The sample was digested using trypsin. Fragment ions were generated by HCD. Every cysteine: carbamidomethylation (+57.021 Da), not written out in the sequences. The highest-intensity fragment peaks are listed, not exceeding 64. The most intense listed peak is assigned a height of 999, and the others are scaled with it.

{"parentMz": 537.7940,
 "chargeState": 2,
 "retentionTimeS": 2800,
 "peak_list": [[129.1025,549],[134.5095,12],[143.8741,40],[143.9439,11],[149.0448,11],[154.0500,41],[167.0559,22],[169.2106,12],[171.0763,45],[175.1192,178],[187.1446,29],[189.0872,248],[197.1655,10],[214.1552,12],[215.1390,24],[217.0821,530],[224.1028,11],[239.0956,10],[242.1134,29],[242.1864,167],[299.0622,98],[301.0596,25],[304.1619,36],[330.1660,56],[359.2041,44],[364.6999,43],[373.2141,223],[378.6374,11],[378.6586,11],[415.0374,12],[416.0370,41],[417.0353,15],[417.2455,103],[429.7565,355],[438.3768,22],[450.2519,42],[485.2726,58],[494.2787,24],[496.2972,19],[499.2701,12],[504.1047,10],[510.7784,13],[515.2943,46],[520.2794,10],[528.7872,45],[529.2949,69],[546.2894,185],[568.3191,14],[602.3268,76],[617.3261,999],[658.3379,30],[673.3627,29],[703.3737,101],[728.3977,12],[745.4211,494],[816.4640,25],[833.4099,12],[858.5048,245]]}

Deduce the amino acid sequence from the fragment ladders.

For the precursor at m/z 537.7940 in charge state 2+, the neutral mass is 1073.573 Da.

The y-ion series, read from the C-terminus, with a start of 19.018 (water plus a proton):
y1 175.1192: +156.1014 = R
y2 304.1619: +129.0427 = E
y3 417.2455: +113.0836 = L/I
y4 546.2894: +129.0439 = E
y5 617.3261: +71.0367 = A
y6 745.4211: +128.0950 = K
y7 858.5048: +113.0837 = L/I
Whole peptide (MH+) minus the last y ion: 216.08 = possibly D + T, or E + S

From a start of one proton (1.007), the b ions read from the N-terminal end:
b2 217.0821: +216.0748 = possibly D + T, or E + S
b3 330.1660: +113.0839 = L/I
b5 529.2949: +199.1289 = possibly A + K
b6 658.3379: +129.0430 = E
Beyond the last b ion, up to the whole peptide (MH+, less water): 398.23 = unidentified residues

Partial sequence: [216.0748]LKAELER. L stands for leucine or isoleucine, which have the same mass.

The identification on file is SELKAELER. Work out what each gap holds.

SE weighs 216.075, for the gap of 216.0748.
Whole peptide: calculated 1073.572 Da, measured 1073.573.

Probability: 0.99
Identified fragments:
| m/z | ion |
|---|---|
| 175.12 | y1+ |
| 304.16 | y2+ |
| 417.25 | y3+ |
| 546.29 | y4+ |
| 617.33 | y5+ |
| 745.42 | y6+ |
| 373.21 | y6++ |
| 858.50 | y7+ |
| 429.76 | y7++ |
| 494.28 | y8++ |
| 217.08 | b2+ |
| 330.17 | b3+ |
| 529.29 | b5+ |
| 658.34 | b6+ |
| 728.40 | y6-NH3+ |
| 364.70 | y6-NH3++ |
| 485.27 | y8-H2O++ |
| 189.09 | a2+ |
| 528.79 | precursor-H2O++ |
| 242.19 | int LK |